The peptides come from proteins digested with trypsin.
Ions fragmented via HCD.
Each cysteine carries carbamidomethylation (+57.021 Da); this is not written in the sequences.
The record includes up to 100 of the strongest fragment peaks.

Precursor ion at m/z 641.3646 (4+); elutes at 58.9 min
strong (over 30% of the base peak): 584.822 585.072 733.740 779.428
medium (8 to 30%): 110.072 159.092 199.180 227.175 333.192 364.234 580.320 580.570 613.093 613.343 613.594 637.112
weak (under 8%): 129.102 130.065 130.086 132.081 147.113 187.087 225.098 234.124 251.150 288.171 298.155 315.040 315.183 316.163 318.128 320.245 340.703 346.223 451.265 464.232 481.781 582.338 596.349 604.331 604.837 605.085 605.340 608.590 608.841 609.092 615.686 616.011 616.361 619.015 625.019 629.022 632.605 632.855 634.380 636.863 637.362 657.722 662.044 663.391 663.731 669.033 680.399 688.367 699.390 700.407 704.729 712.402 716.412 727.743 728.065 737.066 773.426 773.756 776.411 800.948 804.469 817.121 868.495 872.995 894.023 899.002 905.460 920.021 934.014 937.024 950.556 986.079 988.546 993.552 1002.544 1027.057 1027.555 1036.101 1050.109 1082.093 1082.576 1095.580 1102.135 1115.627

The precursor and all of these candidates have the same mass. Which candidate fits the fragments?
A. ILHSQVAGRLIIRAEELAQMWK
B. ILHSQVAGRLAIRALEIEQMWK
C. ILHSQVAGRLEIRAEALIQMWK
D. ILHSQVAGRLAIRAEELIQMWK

Best fit: A
Matched b and y fragment ions: 25 for A, 20 for B, 22 for C and 22 for D.

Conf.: very strong, 99%
Ion assignments:
y20++++ 13C: 585.072
y20++++: 584.822
y20+++: 779.428
y19+++: 733.740
a2: 199.180
imm. W: 159.092
y21++++ 13C: 613.343
b3: 364.234
y21++++ 13C2: 613.594
y21++++: 613.093
imm. H: 110.072
precursor-NH3++++: 637.112
y2: 333.192
b2: 227.175
precursor-NH3++++ 13C: 637.362
y1: 147.113
b19++: 1050.109
precursor-H2O++++: 636.863
y18+++: 704.729
y21+++: 817.121
y1-H2O: 129.102
y1-NH3: 130.086
internal LH: 251.150
b3-H2O: 346.223
b19+++: 700.407
y16-H2O++: 934.014
b18++: 986.079
internal HS: 225.098
b20++: 1115.627
y17+++: 662.044
y3: 464.232
y6: 776.411
b18+++: 657.722
y16+++: 629.022
y13++: 800.948
b9++: 481.781
y15+++: 605.340
b4: 451.265
y2-NH3: 316.163
y15-NH3++: 899.002
y2-H2O: 315.183
y7: 905.460
b16++: 894.023
internal MW: 318.128
b17++: 950.556
b16+++: 596.349